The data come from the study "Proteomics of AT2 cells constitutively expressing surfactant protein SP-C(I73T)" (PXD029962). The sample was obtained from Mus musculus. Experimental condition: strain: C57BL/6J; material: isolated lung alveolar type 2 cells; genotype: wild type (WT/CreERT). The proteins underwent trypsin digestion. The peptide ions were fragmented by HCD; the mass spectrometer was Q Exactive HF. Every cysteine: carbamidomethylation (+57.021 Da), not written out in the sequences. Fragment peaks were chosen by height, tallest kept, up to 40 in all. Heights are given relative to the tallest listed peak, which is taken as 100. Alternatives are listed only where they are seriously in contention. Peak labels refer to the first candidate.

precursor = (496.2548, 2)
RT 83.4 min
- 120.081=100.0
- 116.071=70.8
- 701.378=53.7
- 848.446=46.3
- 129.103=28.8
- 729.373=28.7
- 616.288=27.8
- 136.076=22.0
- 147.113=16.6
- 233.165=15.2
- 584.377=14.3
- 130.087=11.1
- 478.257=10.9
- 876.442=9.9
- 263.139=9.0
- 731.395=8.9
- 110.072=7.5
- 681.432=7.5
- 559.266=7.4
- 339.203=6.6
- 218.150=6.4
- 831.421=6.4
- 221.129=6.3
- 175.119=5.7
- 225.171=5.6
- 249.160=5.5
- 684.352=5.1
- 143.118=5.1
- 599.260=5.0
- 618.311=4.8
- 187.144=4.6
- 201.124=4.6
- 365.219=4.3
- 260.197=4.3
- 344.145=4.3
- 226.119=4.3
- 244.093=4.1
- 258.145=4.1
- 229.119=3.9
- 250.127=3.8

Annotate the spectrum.
y1 116.071
y2 263.139
b4 559.266
b5 616.288
b6 729.373
b7 876.442
b5-NH3 599.260
a6 701.378
a7 848.446
immonium F 120.081

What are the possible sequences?
RICEGLFP, high, 95%

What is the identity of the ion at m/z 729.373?
The m/z 729.373 peak is b6, meaning the first 6 residues (RICEGL), charge 1+.

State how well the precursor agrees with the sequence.
We calculate m/z 496.2551, so the error is -0.6 ppm.

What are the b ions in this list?
b4, b5, b6 and b7.